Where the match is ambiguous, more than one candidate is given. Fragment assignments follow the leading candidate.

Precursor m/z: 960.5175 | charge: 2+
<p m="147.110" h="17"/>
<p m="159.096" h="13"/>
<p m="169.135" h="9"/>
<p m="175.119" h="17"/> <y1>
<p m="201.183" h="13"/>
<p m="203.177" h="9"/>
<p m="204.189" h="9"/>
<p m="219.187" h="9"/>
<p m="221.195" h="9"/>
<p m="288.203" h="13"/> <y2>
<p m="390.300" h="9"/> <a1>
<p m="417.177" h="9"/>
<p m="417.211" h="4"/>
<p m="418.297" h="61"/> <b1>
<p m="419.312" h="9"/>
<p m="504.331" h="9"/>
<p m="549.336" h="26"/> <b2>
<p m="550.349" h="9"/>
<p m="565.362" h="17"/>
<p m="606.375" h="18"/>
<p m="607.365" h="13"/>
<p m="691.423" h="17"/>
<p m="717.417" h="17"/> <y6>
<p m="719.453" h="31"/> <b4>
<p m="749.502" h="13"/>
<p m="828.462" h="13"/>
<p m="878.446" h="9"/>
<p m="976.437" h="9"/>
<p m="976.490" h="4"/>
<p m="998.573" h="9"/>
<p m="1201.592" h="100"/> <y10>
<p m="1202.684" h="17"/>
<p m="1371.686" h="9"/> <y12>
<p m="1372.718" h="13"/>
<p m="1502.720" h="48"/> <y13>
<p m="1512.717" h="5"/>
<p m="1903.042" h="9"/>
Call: (itraq8)-IMGIPEEEQMGLLR [90%]
Chemical formula: C76[13C]7H142N21[15N]O25S2
Monoisotopic mass: 1919.0163 Da
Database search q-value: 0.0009
Protein match: Myosin-9 (MYH9, P35579)
Organism: Homo sapiens
Measured neutral mass: 1919.020 Da
Residues whose order the peaks leave open: G3-I4, P5-E8, Q9-L12

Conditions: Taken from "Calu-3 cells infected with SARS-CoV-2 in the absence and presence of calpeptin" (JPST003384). Sample origin: Homo sapiens. Sample conditions: strain: Calu-3; material: cells. Digestion enzyme: trypsin. The instrument used was TripleTOF 5600.